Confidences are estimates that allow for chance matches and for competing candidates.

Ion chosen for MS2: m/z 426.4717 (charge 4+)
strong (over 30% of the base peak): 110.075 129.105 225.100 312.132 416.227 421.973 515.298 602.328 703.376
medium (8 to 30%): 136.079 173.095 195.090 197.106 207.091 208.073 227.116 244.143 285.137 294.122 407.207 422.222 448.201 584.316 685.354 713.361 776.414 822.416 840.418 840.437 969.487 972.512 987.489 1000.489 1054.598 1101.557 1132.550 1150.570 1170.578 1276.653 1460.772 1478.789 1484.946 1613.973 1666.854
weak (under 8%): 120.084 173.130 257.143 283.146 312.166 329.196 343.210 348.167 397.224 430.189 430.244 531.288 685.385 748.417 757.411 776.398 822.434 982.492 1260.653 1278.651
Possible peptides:
1. SHSLKYFHTSVSRPG (confidence 0.99)
Elemental formula: C76H115N23O22
Bond coverage: 12 of 14
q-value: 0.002
From protein: HLA class I histocompatibility antigen, alpha chain E (HLA-E, P13747)
Location: 23-37
Species: Homo sapiens
Measured neutral mass: 1701.858 Da
Matched peaks: immonium F 120.084, immonium Y 136.079, y2 173.095, a2 197.106, b2-H2O 207.091, b2 225.100, internal-SR 244.143, internal-FH-CO 257.143, internal-FH 285.137, b3-H2O 294.122, b3 312.132, y3-NH3 312.166, y3 329.196, internal-VSR 343.210, b4-H2O 407.207, y4 416.227, precursor-H2O^4 421.973, precursor-NH3^4 422.222, internal-SVSR 430.244, internal-YFH 448.201, y5 515.298, y6-H2O 584.316, y6 602.328, y7-H2O 685.354, y7 703.376, y8-H2O 822.416, y8 840.437, y9-H2O 969.487, a8 972.512, b8-H2O 982.492, y9 987.489, b8 1000.489, b9 1101.557, y10-H2O 1132.550, y10 1150.570, b10-H2O 1170.578, y11-H2O 1260.653, y11 1278.651, y13-H2O 1460.772, y13 1478.789

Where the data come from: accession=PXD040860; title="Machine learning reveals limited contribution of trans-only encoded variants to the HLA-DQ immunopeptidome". organism=Homo sapiens. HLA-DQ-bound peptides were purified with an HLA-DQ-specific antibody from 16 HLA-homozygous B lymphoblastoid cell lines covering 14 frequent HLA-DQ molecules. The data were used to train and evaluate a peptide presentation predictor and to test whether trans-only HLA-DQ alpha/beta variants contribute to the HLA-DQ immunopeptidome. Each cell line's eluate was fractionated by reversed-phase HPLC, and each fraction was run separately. Sample conditions: run type: fraction series; strain: IHW09100; material: HLA-homozygous B lymphoblastoid cells; medium: RPMI with 15% fetal bovine serum and sodium pyruvate; extract: HLA-DQ-bound peptides (SPVL3 antibody affinity eluate); fraction: RP-HPLC fraction 18. The workflow contained no protease digestion step. Instrument of acquisition: TripleTOF 5600.